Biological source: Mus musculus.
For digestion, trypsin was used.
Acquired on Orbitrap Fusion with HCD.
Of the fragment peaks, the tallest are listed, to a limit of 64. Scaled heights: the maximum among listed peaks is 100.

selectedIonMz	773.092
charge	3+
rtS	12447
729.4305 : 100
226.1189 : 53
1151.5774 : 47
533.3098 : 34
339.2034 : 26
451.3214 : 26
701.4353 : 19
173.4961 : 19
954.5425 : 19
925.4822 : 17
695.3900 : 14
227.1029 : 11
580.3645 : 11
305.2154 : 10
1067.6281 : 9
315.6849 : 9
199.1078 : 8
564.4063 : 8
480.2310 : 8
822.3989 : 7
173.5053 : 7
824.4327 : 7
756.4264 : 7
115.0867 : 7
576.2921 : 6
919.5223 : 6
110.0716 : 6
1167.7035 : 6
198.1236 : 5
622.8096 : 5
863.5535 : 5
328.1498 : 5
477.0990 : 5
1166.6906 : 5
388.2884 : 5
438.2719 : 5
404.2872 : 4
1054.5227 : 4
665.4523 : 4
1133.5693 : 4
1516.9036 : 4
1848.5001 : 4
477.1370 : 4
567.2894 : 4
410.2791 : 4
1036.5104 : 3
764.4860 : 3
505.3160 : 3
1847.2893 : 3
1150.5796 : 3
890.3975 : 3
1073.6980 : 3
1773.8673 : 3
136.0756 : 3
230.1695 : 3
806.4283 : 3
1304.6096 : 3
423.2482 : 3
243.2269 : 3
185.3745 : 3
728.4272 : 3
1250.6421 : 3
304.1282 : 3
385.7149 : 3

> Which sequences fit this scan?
{"(tmtpro)-PMPVPQLVPETEDEK(tmtpro)": "99%"}

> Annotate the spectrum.
* 729.4305 = b4
* 226.1189 = PQ internal
* 1151.5774 = y7
* 533.3098 = b2
* 339.2034 = PQL internal
* 451.3214 = y1
* 701.4353 = a4
* 954.5425 = b6
* 925.4822 = y5
* 695.3900 = y3
* 227.1029 = PE internal
* 580.3645 = y2
* 305.2154 = whole tag
* 1067.6281 = b7
* 199.1078 = PE-CO internal
* 824.4327 = y4
* 576.2921 = y7++
* 1167.7035 = b8 13C
* 198.1236 = PQ-CO internal
* 328.1498 = PET internal
* 1166.6906 = b8
* 438.2719 = VPQL internal
* 1054.5227 = y6
* 1133.5693 = y7-H2O
* 567.2894 = y7-H2O++
* 1036.5104 = y6-H2O
* 505.3160 = a2
* 806.4283 = y4-H2O
* 1250.6421 = y8

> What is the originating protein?
Cytosolic acyl coenzyme A thioester hydrolase (Acot7, Q91V12), residues 342 to 356.